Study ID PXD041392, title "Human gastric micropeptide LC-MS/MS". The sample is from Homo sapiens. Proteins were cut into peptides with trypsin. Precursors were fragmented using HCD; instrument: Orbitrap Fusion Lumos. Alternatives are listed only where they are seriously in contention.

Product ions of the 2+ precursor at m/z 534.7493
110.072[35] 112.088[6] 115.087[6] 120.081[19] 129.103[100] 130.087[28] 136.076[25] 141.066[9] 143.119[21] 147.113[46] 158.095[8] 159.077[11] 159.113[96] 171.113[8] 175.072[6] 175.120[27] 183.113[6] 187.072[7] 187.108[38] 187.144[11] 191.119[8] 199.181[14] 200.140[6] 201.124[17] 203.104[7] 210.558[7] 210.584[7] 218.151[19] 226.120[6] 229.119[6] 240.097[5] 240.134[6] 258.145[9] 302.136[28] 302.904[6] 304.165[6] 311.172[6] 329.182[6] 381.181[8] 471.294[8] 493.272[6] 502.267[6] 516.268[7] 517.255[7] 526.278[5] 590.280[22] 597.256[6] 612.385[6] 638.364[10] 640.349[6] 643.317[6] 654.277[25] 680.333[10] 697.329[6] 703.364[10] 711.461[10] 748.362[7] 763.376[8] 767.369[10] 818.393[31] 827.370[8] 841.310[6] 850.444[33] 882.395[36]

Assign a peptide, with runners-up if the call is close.
SVDLGSESM(+15.99)K
Estimated confidence: very strong
Also possible: -

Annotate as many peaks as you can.
y1 +K = 147.113; y3 +SM(+15.99) = 381.181; y5 +SE = 597.256; y6 +G = 654.277; y7 +L = 767.369; y8 +D = 882.395; b2 +SV = 187.108; b3 +D = 302.136; y1-18 = 129.103; y1-17 = 130.087; y6-64 = 590.280; y7-64 = 703.364; y8-64 = 818.393; a2 = 159.113; internal LGS-18 = 240.134; internal LGS = 258.145